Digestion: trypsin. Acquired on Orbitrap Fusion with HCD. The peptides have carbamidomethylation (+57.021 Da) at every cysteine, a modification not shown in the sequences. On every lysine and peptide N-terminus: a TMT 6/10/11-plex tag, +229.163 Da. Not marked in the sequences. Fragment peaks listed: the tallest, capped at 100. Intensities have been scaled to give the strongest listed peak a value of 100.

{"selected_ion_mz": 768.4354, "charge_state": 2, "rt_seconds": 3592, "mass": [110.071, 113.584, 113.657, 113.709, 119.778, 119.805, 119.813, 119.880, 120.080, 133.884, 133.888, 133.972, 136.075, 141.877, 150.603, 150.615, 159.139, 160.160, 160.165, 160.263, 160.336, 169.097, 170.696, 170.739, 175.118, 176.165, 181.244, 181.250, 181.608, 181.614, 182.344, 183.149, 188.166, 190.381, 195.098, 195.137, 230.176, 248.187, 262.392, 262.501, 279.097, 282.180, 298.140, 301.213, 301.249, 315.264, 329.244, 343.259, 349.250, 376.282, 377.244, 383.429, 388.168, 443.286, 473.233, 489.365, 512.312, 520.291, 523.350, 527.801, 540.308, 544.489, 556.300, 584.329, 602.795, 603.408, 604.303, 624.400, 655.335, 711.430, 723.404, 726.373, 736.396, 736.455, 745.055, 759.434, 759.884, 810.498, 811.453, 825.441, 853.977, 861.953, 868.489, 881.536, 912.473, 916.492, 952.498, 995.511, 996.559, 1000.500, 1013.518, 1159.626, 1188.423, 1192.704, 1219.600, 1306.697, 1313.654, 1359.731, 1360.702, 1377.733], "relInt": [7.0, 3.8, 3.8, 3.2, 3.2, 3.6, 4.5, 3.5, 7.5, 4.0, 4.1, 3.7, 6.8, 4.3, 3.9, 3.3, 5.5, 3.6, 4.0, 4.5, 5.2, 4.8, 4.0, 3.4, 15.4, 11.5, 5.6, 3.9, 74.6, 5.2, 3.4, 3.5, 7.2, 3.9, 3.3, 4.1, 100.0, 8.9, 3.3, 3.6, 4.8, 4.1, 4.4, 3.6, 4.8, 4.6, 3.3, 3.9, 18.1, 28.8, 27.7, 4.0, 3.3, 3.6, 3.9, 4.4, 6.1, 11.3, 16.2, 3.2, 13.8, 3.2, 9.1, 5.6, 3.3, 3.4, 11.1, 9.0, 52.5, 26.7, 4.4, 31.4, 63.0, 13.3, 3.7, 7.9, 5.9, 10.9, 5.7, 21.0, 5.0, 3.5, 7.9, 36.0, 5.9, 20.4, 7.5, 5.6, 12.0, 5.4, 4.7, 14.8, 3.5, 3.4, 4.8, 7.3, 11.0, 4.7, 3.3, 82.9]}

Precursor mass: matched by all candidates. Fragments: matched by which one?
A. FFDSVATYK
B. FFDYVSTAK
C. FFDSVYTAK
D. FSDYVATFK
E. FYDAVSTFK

It is E, FYDAVSTFK. Compare the matched b and y ions: 7 for A, 3 for B, 7 for C, 7 for D and 15 for E.

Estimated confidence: 99%
What each peak is: Imm-F = 120.080, Imm-Y = 136.075, a1 = 349.250, y1 = 376.282, b1 = 377.244, a2 = 512.312, y2 = 523.350, b2 = 540.308, y3 = 624.400, b3 = 655.335, y4 = 711.430, b4 = 726.373, p-18^2 = 759.434, y5 = 810.498, b5 = 825.441, y6 = 881.536, b6 = 912.473, b7-18 = 995.511, y7 = 996.559, b7 = 1013.518, y8 = 1159.626